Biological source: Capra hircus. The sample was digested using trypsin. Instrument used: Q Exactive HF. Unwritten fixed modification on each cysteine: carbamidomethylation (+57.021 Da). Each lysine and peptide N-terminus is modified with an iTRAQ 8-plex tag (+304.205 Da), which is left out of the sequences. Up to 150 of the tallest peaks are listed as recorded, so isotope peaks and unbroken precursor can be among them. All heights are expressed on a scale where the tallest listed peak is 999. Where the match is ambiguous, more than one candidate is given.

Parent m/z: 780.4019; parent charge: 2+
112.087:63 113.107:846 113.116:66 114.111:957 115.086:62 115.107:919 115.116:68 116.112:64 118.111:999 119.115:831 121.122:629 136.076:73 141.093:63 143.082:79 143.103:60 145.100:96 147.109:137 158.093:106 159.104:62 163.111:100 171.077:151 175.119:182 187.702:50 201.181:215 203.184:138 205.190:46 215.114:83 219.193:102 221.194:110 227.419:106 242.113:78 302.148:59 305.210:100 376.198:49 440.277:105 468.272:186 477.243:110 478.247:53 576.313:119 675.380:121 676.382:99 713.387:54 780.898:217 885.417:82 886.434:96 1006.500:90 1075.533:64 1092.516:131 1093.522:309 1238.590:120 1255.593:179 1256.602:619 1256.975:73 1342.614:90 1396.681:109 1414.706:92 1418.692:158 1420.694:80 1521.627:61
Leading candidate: YSNSEVVTGSGR
Estimated confidence: firm
Modified residues: only the fixed ones; Calculated mass: 1558.7894 Da; Backbone bonds with an ion: 6 of 11; Neutral mass: 1558.789 Da
Marked peaks:
| m/z | ion |
|---|---|
| 112.087 | imm. R-NH3 |
| 113.107 | reporter |
| 113.116 | reporter |
| 114.111 | reporter |
| 115.107 | reporter |
| 115.116 | reporter |
| 116.112 | reporter |
| 118.111 | reporter |
| 119.115 | reporter |
| 121.122 | reporter |
| 136.076 | imm. Y |
| 158.093 | y1-NH3 |
| 175.119 | y1 |
| 215.114 | y2-NH3 |
| 302.148 | y3-NH3 |
| 305.210 | whole tag |
| 376.198 | y4 |
| 440.277 | a1 |
| 468.272 | b1 |
| 477.243 | y5 |
| 478.247 | y5 13C |
| 576.313 | y6 |
| 675.380 | y7 |
| 676.382 | y7 13C |
| 885.417 | b5 |
| 1092.516 | y11 |